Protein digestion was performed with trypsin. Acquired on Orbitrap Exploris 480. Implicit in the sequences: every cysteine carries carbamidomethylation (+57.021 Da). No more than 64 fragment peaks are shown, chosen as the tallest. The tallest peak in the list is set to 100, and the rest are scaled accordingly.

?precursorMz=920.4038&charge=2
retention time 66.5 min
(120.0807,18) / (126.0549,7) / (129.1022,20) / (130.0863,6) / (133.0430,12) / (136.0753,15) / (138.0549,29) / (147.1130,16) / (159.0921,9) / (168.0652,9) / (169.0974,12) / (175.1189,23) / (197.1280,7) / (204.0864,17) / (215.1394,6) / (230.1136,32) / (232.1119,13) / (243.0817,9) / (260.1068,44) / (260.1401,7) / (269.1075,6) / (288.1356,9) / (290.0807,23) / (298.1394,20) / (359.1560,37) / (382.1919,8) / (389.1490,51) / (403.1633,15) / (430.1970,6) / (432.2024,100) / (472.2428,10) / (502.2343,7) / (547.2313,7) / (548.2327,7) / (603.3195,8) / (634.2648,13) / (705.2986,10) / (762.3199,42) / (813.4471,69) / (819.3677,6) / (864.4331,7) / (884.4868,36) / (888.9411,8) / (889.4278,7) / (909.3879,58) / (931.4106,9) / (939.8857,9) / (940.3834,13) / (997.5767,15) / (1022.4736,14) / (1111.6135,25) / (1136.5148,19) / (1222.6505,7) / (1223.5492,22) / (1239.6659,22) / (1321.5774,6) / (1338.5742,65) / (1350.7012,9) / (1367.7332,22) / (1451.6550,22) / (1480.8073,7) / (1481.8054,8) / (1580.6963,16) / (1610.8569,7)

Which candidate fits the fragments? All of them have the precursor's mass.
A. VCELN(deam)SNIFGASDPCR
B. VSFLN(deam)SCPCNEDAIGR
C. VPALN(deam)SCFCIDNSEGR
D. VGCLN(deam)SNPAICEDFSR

Answer: A (VCELN(deam)SNIFGASDPCR).

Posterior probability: 99%
Fragment ions: imm(F) (120.0807), imm(C(cam)) (133.0430), y1+ (175.1189), a2+ (232.1119), b2+ (260.1068), internal-CE (290.0807), b3+ (389.1490), internal-CEL (403.1633), y3+ (432.2024), b4+ (502.2343), y4+ (547.2313), y5+ (634.2648), y6+ (705.2986), y7+ (762.3199), y8+ (909.3879), b8+ (931.4106), y9+ (1022.4736), y10+ (1136.5148), y11+ (1223.5492), y12+ (1338.5742), y13+ (1451.6550), y14+ (1580.6963)